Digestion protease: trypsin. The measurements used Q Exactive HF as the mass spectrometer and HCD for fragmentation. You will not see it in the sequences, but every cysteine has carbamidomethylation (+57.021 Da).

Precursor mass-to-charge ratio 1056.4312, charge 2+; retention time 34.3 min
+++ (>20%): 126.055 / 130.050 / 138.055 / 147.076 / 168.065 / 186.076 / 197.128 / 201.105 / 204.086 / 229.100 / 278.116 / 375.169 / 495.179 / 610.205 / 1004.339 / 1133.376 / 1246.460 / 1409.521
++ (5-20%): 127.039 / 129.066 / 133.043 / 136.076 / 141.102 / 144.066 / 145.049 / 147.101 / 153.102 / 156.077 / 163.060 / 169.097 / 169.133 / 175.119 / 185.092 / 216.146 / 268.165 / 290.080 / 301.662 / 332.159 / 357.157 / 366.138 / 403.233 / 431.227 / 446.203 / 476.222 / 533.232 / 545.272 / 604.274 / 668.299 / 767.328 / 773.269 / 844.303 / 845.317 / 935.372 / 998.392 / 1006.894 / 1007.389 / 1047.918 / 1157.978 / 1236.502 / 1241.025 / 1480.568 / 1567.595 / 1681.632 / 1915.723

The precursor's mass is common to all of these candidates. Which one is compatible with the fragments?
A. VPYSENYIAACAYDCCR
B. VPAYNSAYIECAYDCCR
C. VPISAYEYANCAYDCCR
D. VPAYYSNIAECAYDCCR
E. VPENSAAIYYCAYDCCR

Answer: B
Looking at matched b and y ions, we get 9 for A, 18 for B, 9 for C, 13 for D and 9 for E.

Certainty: 0.99
Assignments:
- 133.043: imm C(cam)
- 136.076: imm Y
- 169.133: a2
- 175.119: y1
- 197.128: b2
- 268.165: b3
- 332.159: internal-PAY
- 403.233: a4
- 431.227: b4
- 446.203: internal-PAYN
- 495.179: y3
- 533.232: internal-PAYNS
- 545.272: b5
- 604.274: internal-PAYNSA
- 610.205: y4
- 773.269: y5
- 844.303: y6
- 998.392: y16-17^2+
- 1004.339: y7
- 1006.894: y16^2+
- 1007.389: y16^2+ isotope
- 1047.918: p-17^2+
- 1133.376: y8
- 1246.460: y9
- 1409.521: y10
- 1480.568: y11
- 1567.595: y12
- 1681.632: y13
- 1915.723: y15